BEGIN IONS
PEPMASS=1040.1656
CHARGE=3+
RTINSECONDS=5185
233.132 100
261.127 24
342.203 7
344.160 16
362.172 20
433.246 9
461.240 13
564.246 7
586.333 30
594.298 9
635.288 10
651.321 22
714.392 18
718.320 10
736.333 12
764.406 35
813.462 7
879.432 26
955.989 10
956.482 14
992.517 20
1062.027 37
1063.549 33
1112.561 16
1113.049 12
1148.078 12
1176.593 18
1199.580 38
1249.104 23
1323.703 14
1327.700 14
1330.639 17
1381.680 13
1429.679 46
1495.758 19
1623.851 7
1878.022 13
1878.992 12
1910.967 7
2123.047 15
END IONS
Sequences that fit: {"M[Oxidation]LPTYVCATPDGTEKGDFLALDLGGTNFR": "98%"}
PTMs: oxidation on M1
Calculated mass: 3117.4787 Da
Share of listed intensity explained: 77%
Cleavages seen: 17 of 28
Source protein: Hexokinase-2 (Hk2, O08528)
Protein's organism: Mus musculus
Precursor neutral mass: 3117.475 Da
Order not fixed by the main ion series: M1-L2, P3-T4, P10-D11, G12-E14, G16-D17, F18-L19, G25-R29
Marked peaks:
594.298 y5
651.321 y6
764.406 y7
879.432 y8
992.517 y9
1063.549 y10
1323.703 y12
1495.758 y14
1623.851 y15
1910.967 y18
955.989 y18++
2123.047 y20
1062.027 y20++
1112.561 y21++
1148.078 y22++
1199.580 y23++
1249.104 y24++
1330.639 y25++
1429.679 y27++
261.127 b2
233.132 a2
342.203 int LDL
344.160 int PTY-H2O
362.172 int PTY
461.240 int PTYV
564.246 int PTYVC
635.288 int PTYVCA

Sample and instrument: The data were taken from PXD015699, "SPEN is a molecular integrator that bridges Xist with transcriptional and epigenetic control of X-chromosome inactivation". Material from Mus musculus was analysed. Sample details: material: nuclear extract; extract: GFP-trap immunoprecipitate. Digestion protease: trypsin. Fragmentation: HCD; instrument: Q Exactive HF-X.